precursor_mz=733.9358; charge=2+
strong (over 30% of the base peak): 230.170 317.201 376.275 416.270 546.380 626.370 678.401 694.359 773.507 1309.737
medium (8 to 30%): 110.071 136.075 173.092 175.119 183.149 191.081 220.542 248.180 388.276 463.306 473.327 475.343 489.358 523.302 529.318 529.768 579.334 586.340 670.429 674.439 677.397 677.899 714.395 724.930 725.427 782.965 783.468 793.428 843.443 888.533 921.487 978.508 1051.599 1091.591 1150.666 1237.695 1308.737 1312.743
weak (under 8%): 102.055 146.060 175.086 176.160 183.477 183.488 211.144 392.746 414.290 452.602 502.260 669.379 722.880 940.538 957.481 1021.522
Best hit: (+229.16)-SVYDVQGIK(+229.16)
Confidence in the match: 0.99
Modified residues: a TMT 6/10/11-plex tag on the N-terminus and a TMT 6/10/11-plex tag on K9
Error: +1.7 ppm
Explained intensity: 54%
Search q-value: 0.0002
Protein: Efflux RND transporter periplasmic adaptor subunit (DQK91_15645, A0A6P1ZHR5)
Taxon: Oceanidesulfovibrio marinus
Order not fixed by the main ion series: none
Peak assignments: immonium Y at 136.075, intact tag at 230.170, b1 at 317.201, y1 at 376.275, a2 at 388.276, b2 at 416.270, y2 at 489.358, y3 at 546.380, b3 at 579.334, y4 at 674.439, b4 at 694.359, precursor-H2O++ at 724.930, precursor-NH3++ at 725.427, y5 at 773.507, b5 at 793.428, y6 at 888.533, b6 at 921.487, b7 at 978.508, y7 at 1051.599, b8 at 1091.591, y8 at 1150.666

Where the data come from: The sample was sourced from Oceanidesulfovibrio marinus. Recorded for this sample: run type: fraction series; strain: CS1; material: cells. For digestion, trypsin was used. The instrument in this experiment was Q Exactive Plus; ions were fragmented by HCD.